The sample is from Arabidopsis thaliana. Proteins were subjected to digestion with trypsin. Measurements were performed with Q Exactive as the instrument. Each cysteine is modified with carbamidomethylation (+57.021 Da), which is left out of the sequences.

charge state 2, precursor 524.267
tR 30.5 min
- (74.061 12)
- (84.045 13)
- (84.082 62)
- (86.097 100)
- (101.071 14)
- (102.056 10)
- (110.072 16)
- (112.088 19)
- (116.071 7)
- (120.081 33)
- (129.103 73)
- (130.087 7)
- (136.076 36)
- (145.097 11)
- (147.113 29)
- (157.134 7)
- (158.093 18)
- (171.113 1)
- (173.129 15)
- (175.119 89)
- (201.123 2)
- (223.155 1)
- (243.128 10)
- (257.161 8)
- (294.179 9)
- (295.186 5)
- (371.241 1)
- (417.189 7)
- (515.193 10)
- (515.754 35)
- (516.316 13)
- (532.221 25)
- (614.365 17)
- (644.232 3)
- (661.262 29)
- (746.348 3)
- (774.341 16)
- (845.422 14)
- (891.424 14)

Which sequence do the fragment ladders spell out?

The precursor has m/z 524.267 and charge 2+, which gives a neutral mass of 1046.519 Da.

y ladder as read from the C-terminus, with water plus a proton (19.018) as the base:
y1 175.119: +156.101 = R
y ion 516.316: +341.197 = a gap, left open
y ion 891.424: +375.108 = a gap, left open
Whole peptide (MH+) minus the last y ion: 156.10 = R

With a proton (1.007) as the starting point, the b ladder from the N-terminus reads:
b ion 417.189: +416.182 = a gap, left open
b ion 532.221: +115.032 = D
b ion 661.262: +129.041 = E
b ion 774.341: +113.079 = L/I
Gap between the last b ion and the whole peptide (MH+, less water): 255.18 = a gap, perhaps R + V

b 417.189 plus y 891.424 differs from the neutral mass plus two protons by 260.08 = a gap, perhaps E + M
b 774.341 plus y 175.119 differs from the neutral mass plus two protons by 99.07 = V

These singly charged ions give only part of the sequence: R[260.08]DELVR. Any L could be I.

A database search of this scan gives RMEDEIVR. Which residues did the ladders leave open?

ME accounts for the 260.08 gap (calc. 260.083).
Calculated mass 1046.518 Da; observed 1046.519 Da.

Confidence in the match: 99%
Fragment matches: {"Imm-L/I": 86.097, "y1": 175.119, "precursor-NH3²⁺": 515.754, "b5": 661.262, "b4": 532.221, "Imm-R-NH3": 112.088, "y1-NH3": 158.093, "b6": 774.341, "y7": 891.424, "Imm-E-H2O": 84.045, "y4": 516.316, "b4-NH3": 515.193, "Imm-E": 102.056, "y2-NH3": 257.161, "b3": 417.189, "a6": 746.348, "b5-NH3": 644.232}